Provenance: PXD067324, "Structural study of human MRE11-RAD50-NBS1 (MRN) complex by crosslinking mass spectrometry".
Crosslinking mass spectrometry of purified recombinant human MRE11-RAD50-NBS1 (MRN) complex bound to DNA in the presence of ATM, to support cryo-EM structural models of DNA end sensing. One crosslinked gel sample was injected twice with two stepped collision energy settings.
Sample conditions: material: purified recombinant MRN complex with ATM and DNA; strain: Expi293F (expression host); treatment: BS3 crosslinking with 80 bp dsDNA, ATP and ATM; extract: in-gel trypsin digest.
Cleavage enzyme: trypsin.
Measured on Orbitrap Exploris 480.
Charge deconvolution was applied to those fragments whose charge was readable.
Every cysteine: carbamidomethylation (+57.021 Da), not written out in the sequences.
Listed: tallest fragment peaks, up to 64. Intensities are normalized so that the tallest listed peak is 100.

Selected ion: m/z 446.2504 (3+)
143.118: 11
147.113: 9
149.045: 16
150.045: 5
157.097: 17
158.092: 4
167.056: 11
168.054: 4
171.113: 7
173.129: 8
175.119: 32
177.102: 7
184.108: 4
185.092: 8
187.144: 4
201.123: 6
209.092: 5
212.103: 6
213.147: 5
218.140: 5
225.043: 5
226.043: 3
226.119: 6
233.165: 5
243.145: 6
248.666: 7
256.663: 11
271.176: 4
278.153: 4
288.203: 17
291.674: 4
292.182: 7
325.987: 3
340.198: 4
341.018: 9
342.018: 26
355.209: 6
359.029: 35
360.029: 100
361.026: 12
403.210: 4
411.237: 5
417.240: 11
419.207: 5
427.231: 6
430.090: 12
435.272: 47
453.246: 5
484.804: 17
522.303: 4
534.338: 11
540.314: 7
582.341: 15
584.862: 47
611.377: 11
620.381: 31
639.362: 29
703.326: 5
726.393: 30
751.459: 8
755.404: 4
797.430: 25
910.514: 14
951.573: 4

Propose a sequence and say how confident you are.
SPNKIASGFFLR, high

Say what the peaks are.
175.119: y_1
288.203: y_2
435.272: y_3
218.140: y_3(2+)
582.341: y_4
291.674: y_4(2+)
639.362: y_5
726.393: y_6
797.430: y_7
910.514: y_8
417.240: y_11(3+)
185.092: b_2
427.231: b_4
540.314: b_5
755.404: b_8
158.092: y_1-NH3
271.176: y_2-NH3
522.303: b_5-H2O
157.097: a_2
340.198: internal PNK